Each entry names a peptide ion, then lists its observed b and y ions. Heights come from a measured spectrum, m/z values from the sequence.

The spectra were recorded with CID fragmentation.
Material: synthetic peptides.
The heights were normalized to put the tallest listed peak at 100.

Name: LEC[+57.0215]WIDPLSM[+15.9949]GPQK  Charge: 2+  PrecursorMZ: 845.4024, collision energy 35
243.134 1 b(2)
275.171 1 y(2)
372.224 2 y(3)
403.165 10 b(3)
429.246 7 y(4)
437.229 1 y(8)(2+)
494.742 1 y(9)(2+)
551.284 1 y(10)(2+)
576.281 6 y(5)
589.244 13 b(4)
644.324 1 y(11)(2+)
663.313 17 y(6)
702.328 26 b(5)
724.339 42 y(12)(2+)
776.397 2 y(7)
817.355 35 b(6)
873.450 73 y(8)
914.408 1 b(7)
988.477 100 y(9)
1027.492 11 b(8)
1101.561 29 y(10)
1114.524 3 b(9)
1261.559 7 b(10)
1287.640 14 y(11)
1318.581 2 b(11)
1415.633 1 b(12)
1447.671 2 y(12)
1543.692 4 b(13)
1576.713 1 y(13)